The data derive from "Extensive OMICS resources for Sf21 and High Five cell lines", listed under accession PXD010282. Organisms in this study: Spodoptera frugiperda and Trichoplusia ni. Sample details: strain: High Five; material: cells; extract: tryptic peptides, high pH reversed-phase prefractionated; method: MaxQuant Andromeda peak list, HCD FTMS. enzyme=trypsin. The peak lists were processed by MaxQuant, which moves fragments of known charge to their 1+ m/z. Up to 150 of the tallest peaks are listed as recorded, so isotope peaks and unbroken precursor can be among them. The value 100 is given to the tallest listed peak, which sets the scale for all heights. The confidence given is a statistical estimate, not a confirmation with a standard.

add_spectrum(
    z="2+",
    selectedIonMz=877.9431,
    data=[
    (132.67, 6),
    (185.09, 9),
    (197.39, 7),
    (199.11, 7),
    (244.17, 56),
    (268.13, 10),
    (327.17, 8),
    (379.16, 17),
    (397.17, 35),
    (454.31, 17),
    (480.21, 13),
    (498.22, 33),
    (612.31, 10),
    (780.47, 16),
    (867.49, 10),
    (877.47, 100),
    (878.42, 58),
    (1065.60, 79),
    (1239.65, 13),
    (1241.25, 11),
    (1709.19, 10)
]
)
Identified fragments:
m/z 244.17: y2 +PK
m/z 454.31: y4 +PI
m/z 780.47: y7 +PTQ
m/z 867.49: y8 +S
m/z 1065.60: y10 +PT
m/z 1239.65: y12 +SS
m/z 397.17: b4-H2O
m/z 498.22: b5-H2O
m/z 185.09: a2
m/z 199.11: int(PT)
m/z 327.17: int(PTQ)
Possible identities: {"[Gln->pyro-Glu]-QTTTTSSPTSPTQPIPK": "fairly confident"}
Modified residues: cyclisation to pyroglutamate on the N-terminus | Chemical formula: C75H123N19O29 | Monoisotopic mass: 1753.8734 Da | Mass error: -1.0 ppm | Protein match: Lethal(2) giant larvae protein isoform X1 (LOC113492109, A0A7E5VAA9) | Position in protein: 681-697 | Taxon: Trichoplusia ni | Observed mass: 1753.872 Da | Order not fixed by the main ion series: Q1-T5, P8-T9, P11-Q13, P14-I15, P16-K17